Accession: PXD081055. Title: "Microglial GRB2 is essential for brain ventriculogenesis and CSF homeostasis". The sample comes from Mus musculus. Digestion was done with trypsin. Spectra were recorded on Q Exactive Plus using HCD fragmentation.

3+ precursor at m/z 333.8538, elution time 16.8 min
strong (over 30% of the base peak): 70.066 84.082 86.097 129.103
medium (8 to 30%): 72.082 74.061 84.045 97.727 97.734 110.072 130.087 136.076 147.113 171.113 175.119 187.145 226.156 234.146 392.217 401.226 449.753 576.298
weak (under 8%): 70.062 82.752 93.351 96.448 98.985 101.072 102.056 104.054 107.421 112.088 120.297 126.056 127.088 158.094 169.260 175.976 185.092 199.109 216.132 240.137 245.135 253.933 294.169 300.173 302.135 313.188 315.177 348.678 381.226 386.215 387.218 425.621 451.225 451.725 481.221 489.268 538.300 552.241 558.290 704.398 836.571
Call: TPPKSPSASK (near certain, 99%)
Precursor mass error: -0.1 ppm; Intensity explained: 63%; Protein: Microtubule-associated protein tau (Mapt, P10637); Residues: 523-532; Protein's organism: Mus musculus; Observed mass: 998.540 Da; Residues the ladder does not order: S7-A8
Matched peaks: 147.113 y1, 74.061 y1^2+, 234.146 y2, 392.217 y4, 489.268 y5, 245.135 y5^2+, 576.298 y6, 704.398 y7, 401.226 y8^2+, 449.753 y9^2+, 300.173 y9^3+, 199.109 b2, 129.103 y1-H2O, 130.087 y1-NH3, 216.132 y2-H2O, 558.290 y6-H2O, 171.113 a2, 185.092 SP internal, 226.156 PK internal, 313.188 PKS internal, 70.066 immonium P, 84.082 immonium K-NH3